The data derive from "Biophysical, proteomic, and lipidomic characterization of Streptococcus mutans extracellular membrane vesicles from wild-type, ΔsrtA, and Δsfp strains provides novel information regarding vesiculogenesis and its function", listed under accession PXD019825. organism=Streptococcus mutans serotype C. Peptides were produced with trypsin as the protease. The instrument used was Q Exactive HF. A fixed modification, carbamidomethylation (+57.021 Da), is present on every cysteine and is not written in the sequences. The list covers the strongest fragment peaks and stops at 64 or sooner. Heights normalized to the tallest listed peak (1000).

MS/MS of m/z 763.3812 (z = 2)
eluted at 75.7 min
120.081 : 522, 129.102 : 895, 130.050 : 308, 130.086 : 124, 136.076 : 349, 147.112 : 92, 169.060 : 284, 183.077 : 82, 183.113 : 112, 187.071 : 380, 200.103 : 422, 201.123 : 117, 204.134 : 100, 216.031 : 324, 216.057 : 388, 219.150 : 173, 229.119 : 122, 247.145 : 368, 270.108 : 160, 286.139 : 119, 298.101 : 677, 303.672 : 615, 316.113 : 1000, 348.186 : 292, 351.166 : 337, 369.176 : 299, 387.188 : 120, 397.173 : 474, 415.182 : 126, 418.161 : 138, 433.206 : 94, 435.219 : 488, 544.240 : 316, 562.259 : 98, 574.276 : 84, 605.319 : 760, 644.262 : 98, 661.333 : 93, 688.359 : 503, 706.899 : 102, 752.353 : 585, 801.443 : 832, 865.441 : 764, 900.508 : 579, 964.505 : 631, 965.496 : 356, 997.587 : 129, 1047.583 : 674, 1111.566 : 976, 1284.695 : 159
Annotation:
147.112 → y1
204.134 → y2
348.186 → y4
435.219 → y5
605.319 → y7
752.353 → y8
865.441 → y9
964.505 → y10
1111.566 → y11
187.071 → b2
316.113 → b3
415.182 → b4
562.259 → b5
129.102 → y1-H2O
130.086 → y1-NH3
688.359 → y8-CH4SO
801.443 → y9-CH4SO
900.508 → y10-CH4SO
1047.583 → y11-CH4SO
661.333 → y13-H2O++
169.060 → b2-H2O
298.101 → b3-H2O
397.173 → b4-H2O
544.240 → b5-H2O
387.188 → a4
183.113 → LS-H2O internal
201.123 → LS internal
219.150 → VF-CO internal
229.119 → EV internal
247.145 → VF internal
286.139 → GEV internal
433.206 → GEVF internal
120.081 → imm. F
Best candidate: EGEVFVIM[Oxidation]GLSGSGK (prob. 0.99)
Formula: C66H108N16O23S
Calculated monoisotopic mass: 1524.7494 Da
Precursor error: -1.0 ppm
Explained intensity: 76%
Bond coverage: 11 of 14
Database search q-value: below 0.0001
Protein's organism: Streptococcus mutans
Observed mass: 1524.748 Da
Residues whose order the peaks leave open: E1-G2, G9-L10, G12-S13